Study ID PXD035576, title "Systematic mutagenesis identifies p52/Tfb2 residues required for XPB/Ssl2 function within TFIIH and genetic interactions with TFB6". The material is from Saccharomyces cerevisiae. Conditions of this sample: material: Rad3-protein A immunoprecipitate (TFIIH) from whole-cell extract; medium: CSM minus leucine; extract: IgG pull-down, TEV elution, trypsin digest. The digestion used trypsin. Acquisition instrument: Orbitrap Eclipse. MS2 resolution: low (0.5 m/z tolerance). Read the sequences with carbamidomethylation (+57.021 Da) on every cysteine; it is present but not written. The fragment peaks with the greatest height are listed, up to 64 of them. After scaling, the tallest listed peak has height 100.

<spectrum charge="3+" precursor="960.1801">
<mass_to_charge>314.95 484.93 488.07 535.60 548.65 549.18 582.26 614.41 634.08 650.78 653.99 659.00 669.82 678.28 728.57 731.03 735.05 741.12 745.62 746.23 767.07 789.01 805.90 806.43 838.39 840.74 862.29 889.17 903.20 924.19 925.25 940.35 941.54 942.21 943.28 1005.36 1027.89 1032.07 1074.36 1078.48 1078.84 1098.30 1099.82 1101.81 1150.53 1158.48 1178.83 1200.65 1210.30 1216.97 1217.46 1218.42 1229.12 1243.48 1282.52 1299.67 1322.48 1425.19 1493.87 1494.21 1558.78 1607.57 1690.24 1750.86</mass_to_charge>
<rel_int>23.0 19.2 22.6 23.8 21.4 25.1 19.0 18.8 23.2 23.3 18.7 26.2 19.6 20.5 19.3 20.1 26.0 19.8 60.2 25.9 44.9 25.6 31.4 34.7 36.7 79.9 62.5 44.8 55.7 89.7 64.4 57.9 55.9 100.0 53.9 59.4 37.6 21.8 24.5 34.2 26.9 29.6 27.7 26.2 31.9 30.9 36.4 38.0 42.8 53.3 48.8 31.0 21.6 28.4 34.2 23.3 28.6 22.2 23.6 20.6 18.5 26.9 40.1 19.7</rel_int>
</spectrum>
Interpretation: SSFYTVVGVFIVVSAMSVLFWIMAPK
Posterior probability: 0.90
Other possibilities: none
PTMs: none | Molecular formula: C140H212N28O33S2 | Mass error: -1.0 ppm | Explained intensity: 19% | Bond coverage: 10 of 25 | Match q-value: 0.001 | Protein: V-type proton ATPase subunit e (VMA9, Q3E7B6) | Position in protein: 2-27 | Protein's organism: Saccharomyces cerevisiae
Assignments:
* 314.95 = y3
* 484.93 = b4
* 741.12 = y13++
* 745.62 = y6
* 940.35 = b9
* 1005.36 = y8
* 1200.65 = b11
* 1216.97 = b22++
* 1282.52 = b23++
* 1299.67 = b12
* 1322.48 = y11